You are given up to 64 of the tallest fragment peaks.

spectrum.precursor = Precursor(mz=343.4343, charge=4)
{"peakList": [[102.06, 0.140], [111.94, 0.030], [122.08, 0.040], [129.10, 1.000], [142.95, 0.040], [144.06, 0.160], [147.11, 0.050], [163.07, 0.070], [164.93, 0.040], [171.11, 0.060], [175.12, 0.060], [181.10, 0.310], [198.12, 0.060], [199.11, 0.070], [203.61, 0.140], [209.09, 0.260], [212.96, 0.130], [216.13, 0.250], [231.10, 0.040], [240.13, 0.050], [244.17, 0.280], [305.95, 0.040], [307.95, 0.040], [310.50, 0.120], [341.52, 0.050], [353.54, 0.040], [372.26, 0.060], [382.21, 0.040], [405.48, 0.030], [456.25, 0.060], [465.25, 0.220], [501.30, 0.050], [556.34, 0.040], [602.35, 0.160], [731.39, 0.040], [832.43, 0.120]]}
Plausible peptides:
1. EPSKPTETEKPK (prob. 99%)
Modified residues: none | Error: -0.6 ppm | Backbone bonds with an ion: 9 of 11 | Source protein: Neurofilament heavy polypeptide (Nefh, P19246) | Protein's organism: Mus musculus | Measured neutral mass: 1369.708 Da | Residues whose order the peaks leave open: E1-P2, S3-K4
Peak assignments:
  147.11 y(1)+
  244.17 y(2)+
  372.26 y(3)+
  501.30 y(4)+
  602.35 y(5)+
  731.39 y(6)+
  832.43 y(7)+
  465.25 y(8)++
  310.50 y(8)+++
  382.21 y(10)+++
  129.10 y(1)-H2O+
  456.25 y(8)-H2O++
  209.09 b(2)-H2O+
  102.06 a(1)+
  199.11 a(2)+

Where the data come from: The sample was taken from Mus musculus. The sample: material: brain. Enzyme: trypsin. The spectra were recorded on Q Exactive.